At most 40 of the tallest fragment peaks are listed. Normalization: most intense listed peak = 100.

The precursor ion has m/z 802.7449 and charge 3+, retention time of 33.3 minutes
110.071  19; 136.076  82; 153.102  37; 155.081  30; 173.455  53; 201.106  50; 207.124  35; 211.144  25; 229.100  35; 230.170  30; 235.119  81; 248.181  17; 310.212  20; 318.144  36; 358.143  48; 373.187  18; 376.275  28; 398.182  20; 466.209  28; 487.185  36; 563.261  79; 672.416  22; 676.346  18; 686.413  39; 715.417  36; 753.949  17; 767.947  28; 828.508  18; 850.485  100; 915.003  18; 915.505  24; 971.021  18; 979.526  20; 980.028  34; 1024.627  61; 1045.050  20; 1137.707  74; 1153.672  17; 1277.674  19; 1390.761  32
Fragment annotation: 466.209 (y3); 563.261 (y4); 676.346 (y5); 1277.674 (y8); 1390.761 (y9); 850.485 (y12++); 915.003 (y13++); 979.526 (y14++); 1045.050 (y15++); 318.144 (b3); 971.021 (b15++); 310.212 (int(PLV)); 358.143 (int(PME)); 398.182 (int(PHY)); 487.185 (int(PMEE)); 715.417 (int(IEK[+229.1629]D)); 110.071 (immonium H); 136.076 (immonium Y); 230.170 (whole tag); 915.505 (y13++ M+1); 980.028 (y14++ M+1)
Proposed sequence: YGPMEEPLVIEK[+229.1629]DLPHYF (prob. 0.99)
Elemental formula: C111[13C]4H169N22[15N]O31S
Precursor error: -2.1 ppm
Backbone bonds with an ion: 9 of 17
Neutral mass: 2405.213 Da

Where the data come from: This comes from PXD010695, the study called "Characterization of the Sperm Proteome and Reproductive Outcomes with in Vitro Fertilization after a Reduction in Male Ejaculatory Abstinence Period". The analysed material came from Homo sapiens. Conditions of this sample: material: sperm from semen; clinical group: normal. Digested with trypsin. Instrument: Orbitrap Fusion, HCD.